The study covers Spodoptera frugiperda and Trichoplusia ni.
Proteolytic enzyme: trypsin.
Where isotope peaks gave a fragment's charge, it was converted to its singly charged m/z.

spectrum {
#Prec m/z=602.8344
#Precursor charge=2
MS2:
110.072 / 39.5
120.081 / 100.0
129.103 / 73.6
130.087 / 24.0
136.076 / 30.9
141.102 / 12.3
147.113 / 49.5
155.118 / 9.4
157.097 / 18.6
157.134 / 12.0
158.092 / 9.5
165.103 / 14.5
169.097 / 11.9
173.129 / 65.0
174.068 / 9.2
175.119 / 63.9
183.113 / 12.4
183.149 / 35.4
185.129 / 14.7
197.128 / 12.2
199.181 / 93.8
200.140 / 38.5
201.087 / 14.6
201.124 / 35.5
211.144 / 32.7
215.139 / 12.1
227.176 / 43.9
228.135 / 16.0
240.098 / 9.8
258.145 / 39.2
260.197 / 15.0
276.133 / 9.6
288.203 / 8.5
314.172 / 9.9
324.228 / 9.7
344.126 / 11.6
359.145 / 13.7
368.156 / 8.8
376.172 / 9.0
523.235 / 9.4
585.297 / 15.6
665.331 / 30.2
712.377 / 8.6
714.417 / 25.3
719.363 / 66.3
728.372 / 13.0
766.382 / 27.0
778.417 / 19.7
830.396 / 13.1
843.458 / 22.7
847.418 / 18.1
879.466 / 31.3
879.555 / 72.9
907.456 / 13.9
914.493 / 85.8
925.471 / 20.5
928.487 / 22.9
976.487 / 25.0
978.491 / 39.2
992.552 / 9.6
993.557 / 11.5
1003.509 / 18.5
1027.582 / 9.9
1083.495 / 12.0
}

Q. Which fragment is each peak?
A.
ion	m/z
y1 +R	175.119
y2 +I	288.203
y5 +TEM(ox)	665.331
y6 +L	778.417
y7 +E	907.456
y8 +A	978.491
b2 +IL	227.176
y1-NH3	158.092
y6-CH4SO	714.417
y7-CH4SO	843.458
y8-CH4SO	914.493
y9-CH4SO	1027.582
a2	199.181

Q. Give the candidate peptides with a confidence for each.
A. ILAELTEM(ox)IR [near certain]

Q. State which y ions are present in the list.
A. y1, y2, y5, y6, y7 and y8.

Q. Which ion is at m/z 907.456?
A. The ion y7 gives the peak at m/z 907.456; it corresponds to the last 7 residues (ELTEMIR), charge 1+.

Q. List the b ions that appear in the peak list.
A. b2.

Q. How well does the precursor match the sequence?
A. +0.8 ppm, based on a calculated m/z of 602.8339.